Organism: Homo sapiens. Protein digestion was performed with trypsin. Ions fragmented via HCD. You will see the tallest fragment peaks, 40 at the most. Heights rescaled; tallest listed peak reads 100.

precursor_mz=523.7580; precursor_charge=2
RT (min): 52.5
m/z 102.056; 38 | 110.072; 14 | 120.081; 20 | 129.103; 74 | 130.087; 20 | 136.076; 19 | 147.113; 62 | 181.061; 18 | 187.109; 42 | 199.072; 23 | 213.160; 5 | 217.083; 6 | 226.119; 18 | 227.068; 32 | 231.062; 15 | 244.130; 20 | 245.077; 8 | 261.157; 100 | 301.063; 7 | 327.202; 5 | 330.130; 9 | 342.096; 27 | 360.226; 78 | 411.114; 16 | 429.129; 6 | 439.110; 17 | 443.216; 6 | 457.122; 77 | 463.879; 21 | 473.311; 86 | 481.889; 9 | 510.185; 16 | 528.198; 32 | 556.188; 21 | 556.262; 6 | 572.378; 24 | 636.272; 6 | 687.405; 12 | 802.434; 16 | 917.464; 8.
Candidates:
1. EDDDVIVNK, very strong, 99%
Protein match: Protein SON (SON, P18583)
Species: Homo sapiens
Observed mass: 1045.501 Da
Order not shown by the fragments: none
Marked peaks: y_1 147.11, y_2 261.16, y_3 360.23, y_4 473.31, y_5 572.38, y_6 687.41, y_7 802.43, y_8 917.46, b_2 245.08, y_1-H2O 129.10, y_1-NH3 130.09, y_2-NH3 244.13, b_2-H2O 227.07, b_3-H2O 342.10, b_4-H2O 457.12, b_5-H2O 556.19, a_1 102.06, a_2 217.08, VI internal 213.16, DD internal 231.06, IVN internal 327.20, DDV internal 330.13, DDVI internal 443.22